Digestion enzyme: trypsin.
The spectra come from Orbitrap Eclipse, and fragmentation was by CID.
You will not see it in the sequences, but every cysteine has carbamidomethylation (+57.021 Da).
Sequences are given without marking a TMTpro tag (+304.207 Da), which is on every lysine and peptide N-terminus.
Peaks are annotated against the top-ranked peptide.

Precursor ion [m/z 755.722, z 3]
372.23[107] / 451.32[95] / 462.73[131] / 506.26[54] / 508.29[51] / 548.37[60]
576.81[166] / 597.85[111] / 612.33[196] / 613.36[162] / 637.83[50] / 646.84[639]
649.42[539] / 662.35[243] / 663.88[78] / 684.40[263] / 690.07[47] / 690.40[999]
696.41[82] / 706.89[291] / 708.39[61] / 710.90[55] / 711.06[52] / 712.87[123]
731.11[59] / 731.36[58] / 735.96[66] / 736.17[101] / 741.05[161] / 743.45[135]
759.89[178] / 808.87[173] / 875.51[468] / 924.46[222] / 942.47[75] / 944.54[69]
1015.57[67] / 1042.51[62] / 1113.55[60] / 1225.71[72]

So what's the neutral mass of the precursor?
With 1.00728 as the proton mass, (m/z − 1.00728) × 3 = 2264.144 Da.

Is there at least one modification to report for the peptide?
Yes, specifically phosphorylation on S3 and phosphorylation on S9.

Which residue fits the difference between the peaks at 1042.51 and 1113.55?
The gap equals 71.04 and corresponds to alanine (A), which has a residue mass of 71.04.

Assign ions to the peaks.
372.23 b4-H3PO4^2 | 451.32 y1 | 462.73 b5-H2O^2 | 508.29 y7-H3PO4^2 | 576.81 b7^2 | 612.33 b8^2 | 613.36 y9-H3PO4^2 | 646.84 b9-H3PO4^2 | 649.42 y3 | 662.35 y9^2 | 663.88 y10-H3PO4^2 | 712.87 y10^2 | 743.45 b4-H3PO4 | 759.89 b11-H3PO4^2 | 808.87 b11^2 | 875.51 y5 | 924.46 b5-H2O | 942.47 b5 | 944.54 y6-H3PO4 | 1015.57 y7-H3PO4 | 1042.51 y6 | 1113.55 y7 | 1225.71 y9-H3PO4

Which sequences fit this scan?
1. RNS(+79.97)VTPLAS(+79.97)PEPTK	0.99

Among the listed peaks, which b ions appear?
b5, b7, b8 and b11.

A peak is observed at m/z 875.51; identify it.
The signal at m/z 875.51 is annotated y5: the last 5 residues (PEPTK), charge 1+.